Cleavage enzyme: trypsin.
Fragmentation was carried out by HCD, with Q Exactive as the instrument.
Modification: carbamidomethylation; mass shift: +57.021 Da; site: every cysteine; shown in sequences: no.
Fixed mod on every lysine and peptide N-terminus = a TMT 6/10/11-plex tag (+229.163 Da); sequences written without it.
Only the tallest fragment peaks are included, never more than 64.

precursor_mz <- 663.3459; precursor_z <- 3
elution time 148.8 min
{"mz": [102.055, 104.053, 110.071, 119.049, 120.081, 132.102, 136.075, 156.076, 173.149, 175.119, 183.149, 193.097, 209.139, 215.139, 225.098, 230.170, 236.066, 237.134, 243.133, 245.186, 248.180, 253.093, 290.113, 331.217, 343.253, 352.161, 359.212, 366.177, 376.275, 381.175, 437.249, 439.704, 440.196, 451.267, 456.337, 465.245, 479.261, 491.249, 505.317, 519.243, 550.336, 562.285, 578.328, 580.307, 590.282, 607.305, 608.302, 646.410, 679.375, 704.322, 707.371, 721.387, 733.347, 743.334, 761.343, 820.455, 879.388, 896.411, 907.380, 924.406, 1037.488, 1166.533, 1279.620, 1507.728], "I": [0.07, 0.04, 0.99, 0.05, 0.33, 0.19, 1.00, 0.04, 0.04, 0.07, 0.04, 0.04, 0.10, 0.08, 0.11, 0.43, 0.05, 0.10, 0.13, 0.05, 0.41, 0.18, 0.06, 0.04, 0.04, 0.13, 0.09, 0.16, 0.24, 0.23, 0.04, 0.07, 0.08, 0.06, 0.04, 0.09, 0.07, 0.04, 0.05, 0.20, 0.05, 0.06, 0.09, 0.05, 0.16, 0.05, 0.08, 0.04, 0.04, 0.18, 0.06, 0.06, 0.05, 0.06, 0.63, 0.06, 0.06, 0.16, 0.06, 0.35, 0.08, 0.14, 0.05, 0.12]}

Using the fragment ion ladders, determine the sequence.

The precursor ion at m/z 663.3459 carries charge 3+, so its neutral mass is 1987.016 Da.

b series, reading in from the N-terminus, initial value a proton (1.007):
b1 359.212: +358.205 = E with the terminal +229.16
b2 519.243: +160.031 = C(+57.02)
b3 590.282: +71.039 = A
b4 704.322: +114.040 = N
b5 761.343: +57.021 = G
b6 924.406: +163.063 = Y
b7 1037.488: +113.082 = L/I
b8 1166.533: +129.045 = E
b9 1279.620: +113.087 = L/I
b11 1507.728: +228.108 = maybe D + L/I, or E + V, or M + P; order not shown
Mass difference, last b ion to MH+ minus H2O: 462.28 = a gap, left open

That gives ECANGYLEL[228.108][462.28]; these steps do not settle the rest. L stands for leucine or isoleucine, which have the same mass.

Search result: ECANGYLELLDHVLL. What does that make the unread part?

228.108 Da is LD, whose residues add up to 228.111.
462.28 Da is HVLL, whose residues add up to 462.295.
The whole peptide comes to 1987.029 Da, against 1987.016 measured.

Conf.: 99%
Ions assigned:
102.055 → immonium E
110.071 → immonium H
132.102 → y1
136.075 → immonium Y
209.139 → internal HV-CO
215.139 → internal LE-CO
225.098 → internal DH-CO
230.170 → whole tag
237.134 → internal HV
243.133 → internal LE
245.186 → y2
253.093 → internal DH
331.217 → a1
352.161 → internal DHV
359.212 → b1
366.177 → internal LDH
465.245 → internal LDHV
479.261 → internal LLDH
491.249 → a2
519.243 → b2
562.285 → a3
578.328 → y5-H2O
590.282 → b3
704.322 → b4
733.347 → a5
743.334 → b5-H2O
761.343 → b5
896.411 → a6
907.380 → b6-NH3
924.406 → b6
1037.488 → b7
1166.533 → b8
1279.620 → b9
1507.728 → b11